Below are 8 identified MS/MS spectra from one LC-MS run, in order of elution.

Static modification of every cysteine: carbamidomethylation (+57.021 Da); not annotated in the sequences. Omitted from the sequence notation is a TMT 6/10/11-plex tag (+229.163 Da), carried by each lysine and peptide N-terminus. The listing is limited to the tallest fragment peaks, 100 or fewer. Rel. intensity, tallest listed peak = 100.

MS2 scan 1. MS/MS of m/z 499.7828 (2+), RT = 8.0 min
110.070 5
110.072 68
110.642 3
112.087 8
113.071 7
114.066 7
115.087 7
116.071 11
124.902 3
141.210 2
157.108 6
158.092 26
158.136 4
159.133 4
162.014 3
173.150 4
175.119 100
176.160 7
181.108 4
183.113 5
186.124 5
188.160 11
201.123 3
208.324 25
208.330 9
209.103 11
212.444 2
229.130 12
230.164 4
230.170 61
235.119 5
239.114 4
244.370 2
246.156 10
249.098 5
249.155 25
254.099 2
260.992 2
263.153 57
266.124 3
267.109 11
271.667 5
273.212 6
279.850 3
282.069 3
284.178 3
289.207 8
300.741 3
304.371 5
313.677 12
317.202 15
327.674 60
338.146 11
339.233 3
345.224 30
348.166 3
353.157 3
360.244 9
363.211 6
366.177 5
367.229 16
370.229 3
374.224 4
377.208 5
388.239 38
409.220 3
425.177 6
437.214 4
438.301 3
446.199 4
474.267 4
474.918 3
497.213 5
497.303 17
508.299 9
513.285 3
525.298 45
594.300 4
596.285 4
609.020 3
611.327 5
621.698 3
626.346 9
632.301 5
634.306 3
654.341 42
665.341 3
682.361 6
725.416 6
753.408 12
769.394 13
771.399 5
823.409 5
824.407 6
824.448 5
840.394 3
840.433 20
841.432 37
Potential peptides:
1. SAHQ(+0.98)VAR: 99%
Mods: deamidation on Q4 | Taxon: Homo sapiens
Fragment annotation: {"imm. H": 110.072, "imm. R-NH3": 112.087, "y1-H2O": 157.108, "y1-NH3": 158.092, "y1": 175.119, "int AH-CO": 181.108, "int AH": 209.103, "y2-NH3": 229.130, "intact tag": 230.170, "int HQ(+0.98)-CO": 239.114, "y2": 246.156, "int HQ(+0.98)": 267.109, "a1": 289.207, "b1": 317.202, "b4++": 327.674, "int AHQ(+0.98)": 338.146, "y3": 345.224, "a2": 360.244, "int HQ(+0.98)V": 366.177, "b2-H2O": 370.229, "b5++": 377.208, "b2": 388.239, "int AHQ(+0.98)V": 437.214, "y4": 474.267, "a3": 497.303, "b3": 525.298, "y5-NH3": 594.300, "y5": 611.327, "a4": 626.346, "b4": 654.341, "y6-NH3": 665.341, "y6": 682.361, "a5": 725.416, "b5": 753.408, "b6": 824.448}

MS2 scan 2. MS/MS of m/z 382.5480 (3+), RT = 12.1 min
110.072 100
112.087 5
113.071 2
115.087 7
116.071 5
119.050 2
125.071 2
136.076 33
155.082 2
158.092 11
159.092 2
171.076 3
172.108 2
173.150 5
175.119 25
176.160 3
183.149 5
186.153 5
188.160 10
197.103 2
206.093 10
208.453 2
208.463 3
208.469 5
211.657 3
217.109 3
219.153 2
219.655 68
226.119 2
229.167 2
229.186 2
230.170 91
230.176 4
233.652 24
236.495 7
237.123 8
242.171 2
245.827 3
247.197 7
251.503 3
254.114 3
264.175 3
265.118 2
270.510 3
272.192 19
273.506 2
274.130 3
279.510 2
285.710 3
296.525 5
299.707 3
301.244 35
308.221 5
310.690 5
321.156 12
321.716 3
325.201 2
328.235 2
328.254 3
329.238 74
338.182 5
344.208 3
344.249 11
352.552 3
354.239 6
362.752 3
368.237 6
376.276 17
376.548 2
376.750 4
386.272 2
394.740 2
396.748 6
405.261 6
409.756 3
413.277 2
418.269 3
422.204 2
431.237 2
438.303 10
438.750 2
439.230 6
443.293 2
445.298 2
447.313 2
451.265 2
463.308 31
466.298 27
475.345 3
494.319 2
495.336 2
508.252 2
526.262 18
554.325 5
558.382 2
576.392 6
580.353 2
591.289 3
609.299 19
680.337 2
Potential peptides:
1. VHAT(-18.01)STYR: 90%
Mods: dehydration on T4 | Taxon: Homo sapiens
Fragment annotation: {"imm. H": 110.072, "imm. R-NH3": 112.087, "imm. Y": 136.076, "int AT(-18.01)": 155.082, "y1-NH3": 158.092, "int T(-18.01)S": 171.076, "y1": 175.119, "intact tag": 230.170, "b2++": 233.652, "int TY-CO": 237.123, "int TY": 265.118, "a1": 301.244, "b4++": 310.690, "y2-NH3": 321.156, "b1": 329.238, "y2": 338.182, "parent-H2O+++": 376.548, "y3-NH3": 422.204, "a2": 438.303, "y3": 439.230, "b2": 466.298, "y4-H2O": 508.252, "y4": 526.262, "y5-H2O": 591.289, "y5": 609.299, "y6": 680.337}

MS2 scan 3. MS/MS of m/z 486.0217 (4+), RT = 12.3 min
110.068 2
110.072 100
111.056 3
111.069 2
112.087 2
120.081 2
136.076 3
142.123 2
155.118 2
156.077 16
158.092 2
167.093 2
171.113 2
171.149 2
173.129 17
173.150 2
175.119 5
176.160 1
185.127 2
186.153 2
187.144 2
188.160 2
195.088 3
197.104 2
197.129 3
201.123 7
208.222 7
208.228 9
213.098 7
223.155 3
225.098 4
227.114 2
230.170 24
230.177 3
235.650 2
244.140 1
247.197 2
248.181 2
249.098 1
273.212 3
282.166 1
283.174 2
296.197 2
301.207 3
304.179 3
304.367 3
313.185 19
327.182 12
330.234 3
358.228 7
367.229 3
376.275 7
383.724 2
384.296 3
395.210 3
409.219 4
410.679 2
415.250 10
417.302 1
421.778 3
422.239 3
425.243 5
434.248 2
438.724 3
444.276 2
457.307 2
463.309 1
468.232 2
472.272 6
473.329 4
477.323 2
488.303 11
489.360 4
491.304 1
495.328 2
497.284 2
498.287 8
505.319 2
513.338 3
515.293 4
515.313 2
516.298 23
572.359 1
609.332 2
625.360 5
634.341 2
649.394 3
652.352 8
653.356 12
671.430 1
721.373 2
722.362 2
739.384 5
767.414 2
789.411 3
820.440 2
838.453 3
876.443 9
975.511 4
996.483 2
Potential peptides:
1. QGTHITVVSHSRPVGH: 99%
Mods: only the fixed ones | Taxon: Homo sapiens
Fragment annotation: {"imm. H": 110.072, "imm. R-NH3": 112.087, "y1": 156.077, "int TV-CO": 173.129, "y2-H2O": 195.088, "int SH-CO": 197.104, "int PV": 197.129, "int TV": 201.123, "y2": 213.098, "int SH": 225.098, "intact tag": 230.170, "int SR": 244.140, "b4++": 327.182, "a1": 330.234, "b1": 358.228, "b5++": 383.724, "y7++": 395.210, "y4": 409.219, "b2": 415.250, "b6-H2O++": 425.243, "b6++": 434.248, "y8++": 438.724, "int SHSR": 468.232, "a3": 488.303, "b3-H2O": 498.287, "b3": 516.298, "a4": 625.360, "y6-H2O": 634.341, "y6": 652.352, "b4": 653.356, "y7": 789.411, "y8": 876.443, "y9": 975.511}

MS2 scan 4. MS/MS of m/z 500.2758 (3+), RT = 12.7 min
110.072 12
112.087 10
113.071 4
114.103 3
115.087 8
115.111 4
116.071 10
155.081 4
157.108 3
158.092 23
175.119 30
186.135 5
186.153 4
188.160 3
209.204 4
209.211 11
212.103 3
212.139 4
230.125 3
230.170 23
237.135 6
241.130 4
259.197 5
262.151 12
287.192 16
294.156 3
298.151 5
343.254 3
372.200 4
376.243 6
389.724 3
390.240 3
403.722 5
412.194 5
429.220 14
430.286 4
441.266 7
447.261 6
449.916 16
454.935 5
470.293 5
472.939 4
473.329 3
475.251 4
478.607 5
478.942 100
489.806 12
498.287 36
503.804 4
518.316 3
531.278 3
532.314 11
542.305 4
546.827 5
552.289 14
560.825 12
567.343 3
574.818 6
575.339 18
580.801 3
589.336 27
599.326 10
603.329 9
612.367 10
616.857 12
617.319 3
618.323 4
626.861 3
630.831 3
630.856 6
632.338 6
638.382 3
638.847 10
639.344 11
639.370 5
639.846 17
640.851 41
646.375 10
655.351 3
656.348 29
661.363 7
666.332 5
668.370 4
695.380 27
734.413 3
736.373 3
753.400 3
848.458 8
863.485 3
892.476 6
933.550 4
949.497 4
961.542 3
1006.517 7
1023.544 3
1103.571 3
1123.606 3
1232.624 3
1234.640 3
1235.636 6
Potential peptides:
1. GPGGPR(+28.03)GGLGGGM(+15.99)R: 85%
Mods: dimethylation on R6 and oxidation on M13 | Taxon: Homo sapiens
Fragment annotation: {"imm. R-NH3": 112.087, "y1-H2O": 157.108, "y1-NH3": 158.092, "y1": 175.119, "int PGG": 212.103, "intact tag": 230.170, "a1": 259.197, "b1": 287.192, "y4-CH4SO": 372.200, "b6++": 390.240, "y5-CH4SO": 429.220, "b3": 441.266, "b8++": 447.261, "a4": 470.293, "parent-CH4SO+++": 478.942, "b4": 498.287, "b9++": 503.804, "b10++": 532.314, "y6-CH4SO": 542.305, "b11++": 560.825, "b12++": 589.336, "y7-CH4SO": 599.326, "y8-CH4SO": 656.348}

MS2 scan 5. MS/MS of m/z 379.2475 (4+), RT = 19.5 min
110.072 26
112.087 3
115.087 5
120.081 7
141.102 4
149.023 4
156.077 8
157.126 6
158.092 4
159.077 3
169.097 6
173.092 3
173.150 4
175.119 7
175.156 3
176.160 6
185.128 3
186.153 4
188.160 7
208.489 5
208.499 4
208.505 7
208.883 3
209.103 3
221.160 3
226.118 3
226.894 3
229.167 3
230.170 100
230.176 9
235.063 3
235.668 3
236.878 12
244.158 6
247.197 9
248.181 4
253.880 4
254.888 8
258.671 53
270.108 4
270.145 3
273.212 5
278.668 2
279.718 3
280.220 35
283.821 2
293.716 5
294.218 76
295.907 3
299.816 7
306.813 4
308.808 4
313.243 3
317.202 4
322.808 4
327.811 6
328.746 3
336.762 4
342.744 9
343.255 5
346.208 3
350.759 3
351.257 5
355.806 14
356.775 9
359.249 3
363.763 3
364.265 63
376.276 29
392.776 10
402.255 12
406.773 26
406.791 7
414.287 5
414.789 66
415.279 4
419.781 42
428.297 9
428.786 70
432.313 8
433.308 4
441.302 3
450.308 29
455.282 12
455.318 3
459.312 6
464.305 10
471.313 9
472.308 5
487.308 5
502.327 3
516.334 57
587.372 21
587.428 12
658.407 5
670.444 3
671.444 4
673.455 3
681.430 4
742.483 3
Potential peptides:
1. KPATAAGT(-18.01)K: 90%
Mods: dehydration on T8 | Taxon: Homo sapiens
Fragment annotation: {"intact tag": 230.170, "y3++": 258.671, "int PAT": 270.145, "b1++": 294.218, "b2++": 342.744, "y1-NH3": 359.249, "y1": 376.276, "b4-H2O++": 419.781, "b4++": 428.786, "y2-H2O": 441.302, "y2": 459.312, "b5++": 464.305, "y3": 516.334, "y4": 587.372, "b1": 587.428, "y5": 658.407}

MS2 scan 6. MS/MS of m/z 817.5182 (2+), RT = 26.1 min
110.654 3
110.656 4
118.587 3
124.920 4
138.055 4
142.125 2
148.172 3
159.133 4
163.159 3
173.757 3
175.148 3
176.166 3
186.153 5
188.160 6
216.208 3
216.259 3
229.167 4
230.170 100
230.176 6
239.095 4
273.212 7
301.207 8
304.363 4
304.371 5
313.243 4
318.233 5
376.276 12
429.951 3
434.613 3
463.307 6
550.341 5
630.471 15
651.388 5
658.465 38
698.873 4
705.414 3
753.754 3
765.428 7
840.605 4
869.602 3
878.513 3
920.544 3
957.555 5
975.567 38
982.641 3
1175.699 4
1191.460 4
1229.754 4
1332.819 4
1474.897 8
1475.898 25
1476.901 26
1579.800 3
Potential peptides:
1. AKPLNTSSK isolated at M+1: 99%
Mods: only the fixed ones | Taxon: Homo sapiens
Fragment annotation: {"intact tag": 230.170, "a1": 273.212, "b1": 301.207, "y1": 376.276, "y2": 463.307, "y3": 550.341, "a2": 630.471, "y4": 651.388, "b2": 658.465, "y5": 765.428, "y6": 878.513, "y7-H2O": 957.555, "y7": 975.567, "b5": 982.641, "y8": 1332.819}

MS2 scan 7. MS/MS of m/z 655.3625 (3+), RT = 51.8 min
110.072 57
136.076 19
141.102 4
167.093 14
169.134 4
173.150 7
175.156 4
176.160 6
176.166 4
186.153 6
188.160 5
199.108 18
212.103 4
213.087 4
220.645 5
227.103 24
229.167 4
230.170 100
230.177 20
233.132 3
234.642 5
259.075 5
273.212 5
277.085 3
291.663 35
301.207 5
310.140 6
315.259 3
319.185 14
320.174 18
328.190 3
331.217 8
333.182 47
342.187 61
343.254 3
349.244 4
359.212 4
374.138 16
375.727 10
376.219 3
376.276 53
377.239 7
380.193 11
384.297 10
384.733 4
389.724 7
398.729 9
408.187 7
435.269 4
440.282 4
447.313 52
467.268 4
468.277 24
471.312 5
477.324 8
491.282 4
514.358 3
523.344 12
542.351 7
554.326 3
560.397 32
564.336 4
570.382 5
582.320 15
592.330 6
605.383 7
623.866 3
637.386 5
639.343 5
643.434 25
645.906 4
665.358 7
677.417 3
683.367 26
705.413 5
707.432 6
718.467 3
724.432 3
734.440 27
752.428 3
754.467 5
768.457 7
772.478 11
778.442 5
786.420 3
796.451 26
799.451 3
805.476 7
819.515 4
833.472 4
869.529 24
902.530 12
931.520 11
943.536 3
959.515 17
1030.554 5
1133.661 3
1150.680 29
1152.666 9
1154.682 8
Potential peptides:
1. THNTLYAPEM(+15.99)LAK isolated at M+1: 99%
Mods: oxidation on M10 | Taxon: Homo sapiens
Fragment annotation: {"imm. H": 110.072, "imm. Y": 136.076, "int PE-CO": 199.108, "int PE": 227.103, "intact tag": 230.170, "b2++": 234.642, "int EM(+15.99)-H2O": 259.075, "int EM(+15.99)": 277.085, "b3++": 291.663, "b1": 331.217, "b4-H2O++": 333.182, "b4++": 342.187, "int PEM(+15.99)": 374.138, "y1": 376.276, "b5-H2O++": 389.724, "b5++": 398.729, "y6-CH4SO++": 435.269, "a2": 440.282, "y2": 447.313, "y6++": 467.268, "b2": 468.277, "a3": 554.326, "y3": 560.397, "b3": 582.320, "y4-CH4SO": 643.434, "b4-H2O": 665.358, "b4": 683.367, "y4": 707.432, "a5": 768.457, "y5-CH4SO": 772.478, "b5-H2O": 778.442, "b5": 796.451, "y6-CH4SO": 869.529, "a6": 931.520, "b6": 959.515, "b7": 1030.554}

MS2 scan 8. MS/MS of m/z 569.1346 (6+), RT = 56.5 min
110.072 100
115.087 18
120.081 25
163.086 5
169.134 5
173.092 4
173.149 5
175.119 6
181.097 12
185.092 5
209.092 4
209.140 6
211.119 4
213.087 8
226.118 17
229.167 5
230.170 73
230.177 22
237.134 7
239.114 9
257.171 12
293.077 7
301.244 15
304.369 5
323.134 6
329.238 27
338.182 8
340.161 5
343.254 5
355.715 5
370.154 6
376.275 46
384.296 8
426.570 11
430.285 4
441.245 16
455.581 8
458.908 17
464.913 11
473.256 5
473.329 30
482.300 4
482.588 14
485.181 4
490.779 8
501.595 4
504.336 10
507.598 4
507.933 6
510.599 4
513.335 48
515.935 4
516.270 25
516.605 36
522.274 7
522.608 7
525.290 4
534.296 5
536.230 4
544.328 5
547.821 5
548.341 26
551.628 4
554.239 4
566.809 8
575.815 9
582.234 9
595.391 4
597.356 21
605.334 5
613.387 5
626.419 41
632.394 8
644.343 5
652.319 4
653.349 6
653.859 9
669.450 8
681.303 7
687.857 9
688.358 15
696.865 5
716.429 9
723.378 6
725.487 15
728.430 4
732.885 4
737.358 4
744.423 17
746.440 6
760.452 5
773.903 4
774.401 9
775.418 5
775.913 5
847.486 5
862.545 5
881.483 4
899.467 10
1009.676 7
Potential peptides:
1. VPGNFHVSTHSATAQPQNPDMTHVIHK isolated at M+1: 99%
Mods: only the fixed ones | Taxon: Homo sapiens
Fragment annotation: {"imm. H": 110.072, "imm. F": 120.081, "int AT": 173.092, "int PD-CO": 185.092, "int HV-CO": 209.140, "int TH-CO": 211.119, "int PD": 213.087, "int QP": 226.118, "intact tag": 230.170, "int HV": 237.134, "int TH": 239.114, "y2++": 257.171, "a1": 301.244, "b1": 329.238, "int THV": 338.182, "int PQN": 340.161, "int MTH": 370.154, "y1": 376.275, "b6++": 441.245, "b11+++": 464.913, "y6++": 482.300, "int DMTH": 485.181, "b7++": 490.779, "y2": 513.335, "b13+++": 522.274, "b13+++ M+1": 522.608, "b8-H2O++": 525.290, "b8++": 534.296, "y7++": 547.821, "b9-H2O++": 575.815, "int PDMTH": 582.234, "b4": 597.356, "y8++": 605.334, "y3": 626.419, "b10-H2O++": 644.343, "int PGNFHV": 652.319, "b10++": 653.349, "y9++": 653.859, "int PDMTHV": 681.303, "b11-H2O++": 687.857, "b11-NH3++": 688.358, "b11++": 696.865, "a5": 716.429, "b12-H2O++": 723.378, "y4": 725.487, "b5": 744.423, "b13-H2O++": 773.903, "b13-H2O++ M+1": 774.401, "y5": 862.545, "b6": 881.483}

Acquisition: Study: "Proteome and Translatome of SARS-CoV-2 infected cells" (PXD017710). Organism(s): Homo sapiens. Methanol/chloroform precipitation, urea lysis, LysC/trypsin digestion, C18 SepPak desalting, TMT labelling, pooling, high-pH reversed-phase fractionation (8 fractions); Q Exactive HF. Conditions of this sample: run type: fraction series; material: cells; fraction: 7. The enzyme used for digestion was trypsin. MS instrument: Q Exactive HF | fragmentation: HCD.